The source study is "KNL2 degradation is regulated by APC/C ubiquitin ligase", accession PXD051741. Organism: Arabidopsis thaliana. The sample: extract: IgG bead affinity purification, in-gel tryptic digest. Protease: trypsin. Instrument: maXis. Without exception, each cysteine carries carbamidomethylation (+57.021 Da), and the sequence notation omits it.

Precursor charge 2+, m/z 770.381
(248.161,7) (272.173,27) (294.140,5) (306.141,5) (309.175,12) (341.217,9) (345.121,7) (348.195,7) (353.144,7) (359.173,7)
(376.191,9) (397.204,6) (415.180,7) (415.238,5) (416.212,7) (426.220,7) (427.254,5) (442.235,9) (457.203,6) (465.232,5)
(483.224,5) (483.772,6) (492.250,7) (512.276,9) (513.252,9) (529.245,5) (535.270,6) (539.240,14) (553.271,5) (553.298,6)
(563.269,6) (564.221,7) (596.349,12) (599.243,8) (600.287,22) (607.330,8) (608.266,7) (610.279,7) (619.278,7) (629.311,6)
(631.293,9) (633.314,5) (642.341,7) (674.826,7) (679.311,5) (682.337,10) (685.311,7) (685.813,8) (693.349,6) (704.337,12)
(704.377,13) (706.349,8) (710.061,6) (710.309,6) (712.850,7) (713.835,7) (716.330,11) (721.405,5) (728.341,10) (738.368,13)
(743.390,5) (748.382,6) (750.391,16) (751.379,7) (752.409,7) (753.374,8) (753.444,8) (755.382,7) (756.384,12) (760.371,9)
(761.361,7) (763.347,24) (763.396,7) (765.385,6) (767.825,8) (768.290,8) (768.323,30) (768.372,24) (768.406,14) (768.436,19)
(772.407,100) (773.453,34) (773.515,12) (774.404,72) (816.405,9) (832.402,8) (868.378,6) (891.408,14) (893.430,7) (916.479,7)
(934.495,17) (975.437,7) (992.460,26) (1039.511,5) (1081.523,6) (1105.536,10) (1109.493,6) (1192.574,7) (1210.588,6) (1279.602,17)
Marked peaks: 426.220 is y3 +NHR, 513.252 is y4 +S, 600.287 is y5 +S, 763.347 is y6 +Y, 891.408 is y7 +Q, 992.460 is y8 +T, 1105.536 is y9 +L, 553.271 is y9^2+, 1192.574 is y10 +S, 1279.602 is y11 +S, 713.835 is y12^2+ +F, 348.195 is b3 +LFS, 975.437 is y8-NH3, 631.293 is y11-H2O^2+, 1210.588 is b11-H2O
Best hit: LFSSLTQYSSNHR
Confidence in the match: 0.99
Monoisotopic mass: 1538.7478 Da
Cleavages seen: 10 of 12
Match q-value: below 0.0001
Observed mass: 1538.747 Da
Stretches of unproven order: N11-R13